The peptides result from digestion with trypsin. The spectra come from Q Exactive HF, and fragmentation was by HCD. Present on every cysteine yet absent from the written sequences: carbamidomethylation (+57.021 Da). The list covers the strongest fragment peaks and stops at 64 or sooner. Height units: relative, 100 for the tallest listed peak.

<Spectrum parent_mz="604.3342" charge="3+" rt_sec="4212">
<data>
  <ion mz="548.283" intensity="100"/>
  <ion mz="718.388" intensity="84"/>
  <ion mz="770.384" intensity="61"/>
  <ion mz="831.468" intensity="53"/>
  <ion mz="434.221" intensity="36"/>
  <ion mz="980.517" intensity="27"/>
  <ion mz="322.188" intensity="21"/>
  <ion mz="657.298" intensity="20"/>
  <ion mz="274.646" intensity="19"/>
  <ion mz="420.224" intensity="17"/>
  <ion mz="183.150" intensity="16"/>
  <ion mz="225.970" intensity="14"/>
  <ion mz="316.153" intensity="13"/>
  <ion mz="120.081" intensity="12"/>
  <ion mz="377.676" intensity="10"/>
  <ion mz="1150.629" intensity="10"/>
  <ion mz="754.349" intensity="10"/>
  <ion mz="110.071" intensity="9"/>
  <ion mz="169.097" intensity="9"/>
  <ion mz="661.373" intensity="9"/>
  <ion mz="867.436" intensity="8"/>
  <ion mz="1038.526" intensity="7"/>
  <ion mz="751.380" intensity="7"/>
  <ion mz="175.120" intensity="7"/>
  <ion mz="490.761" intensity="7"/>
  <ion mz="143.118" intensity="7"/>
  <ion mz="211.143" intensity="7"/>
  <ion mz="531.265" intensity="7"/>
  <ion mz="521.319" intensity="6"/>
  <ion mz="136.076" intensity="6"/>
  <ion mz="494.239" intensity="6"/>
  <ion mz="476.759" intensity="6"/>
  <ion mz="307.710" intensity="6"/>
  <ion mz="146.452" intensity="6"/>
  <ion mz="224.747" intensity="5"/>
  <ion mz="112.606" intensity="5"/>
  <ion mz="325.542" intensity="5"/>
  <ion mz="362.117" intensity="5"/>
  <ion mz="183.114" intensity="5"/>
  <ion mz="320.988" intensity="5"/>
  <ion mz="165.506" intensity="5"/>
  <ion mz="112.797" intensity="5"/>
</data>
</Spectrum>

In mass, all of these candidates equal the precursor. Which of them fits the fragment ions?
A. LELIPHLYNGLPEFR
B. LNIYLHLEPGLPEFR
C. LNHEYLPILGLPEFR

C
Matched b and y ion counts: 7 for A, 7 for B and 16 for C.

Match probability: 0.99
Annotated peaks:
y1: 175.120
y2: 322.188
y4: 548.283
y4²⁺: 274.646
y5: 661.373
y6: 718.388
y7: 831.468
y9²⁺: 521.319
b4: 494.239
b5: 657.298
b6: 770.384
b7: 867.436
b7²⁺: 434.221
b8: 980.517
b8²⁺: 490.761
b10: 1150.629
y4-NH3: 531.265
internal-LP-CO: 183.150
internal-LP: 211.143
H immonium: 110.071
F immonium: 120.081
Y immonium: 136.076